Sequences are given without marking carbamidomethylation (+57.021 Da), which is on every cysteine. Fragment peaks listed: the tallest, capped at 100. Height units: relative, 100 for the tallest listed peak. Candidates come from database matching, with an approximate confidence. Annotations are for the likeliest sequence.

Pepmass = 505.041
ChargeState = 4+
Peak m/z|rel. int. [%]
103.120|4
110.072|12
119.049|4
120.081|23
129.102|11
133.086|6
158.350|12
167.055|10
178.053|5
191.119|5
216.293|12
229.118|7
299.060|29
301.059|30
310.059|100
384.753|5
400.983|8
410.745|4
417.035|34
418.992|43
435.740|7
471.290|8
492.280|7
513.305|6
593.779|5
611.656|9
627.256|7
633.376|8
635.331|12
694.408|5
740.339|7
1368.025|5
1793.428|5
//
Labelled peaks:
ion	m/z
y4	471.290
b4	513.305
b7++	435.740
b8++	492.280
y1-H2O	129.102
imm. H	110.072
Match: RKLDELDLIVVDHPQVK
Match confidence: probable, 90%
Modifications: none | Calculated monoisotopic mass: 2016.1368 Da | Intensity explained: 11% | Bonds covered: 4 of 16 | Precursor neutral mass: 2016.135 Da | Order not fixed by the main ion series: R1-D4, E5-D7, I9-H13, P14-K17

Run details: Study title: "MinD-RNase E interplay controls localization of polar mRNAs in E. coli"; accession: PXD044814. Species: Escherichia coli. The sample: strain: chi1488 (minicell-producing); material: minicells (cell poles); extract: anti-GFP pull-down of MS2-GFP-bound RNA, on-bead tryptic digest. The proteins underwent trypsin digestion. Instrument: Q Exactive Plus. Where isotope peaks gave a fragment's charge, it was converted to its singly charged m/z.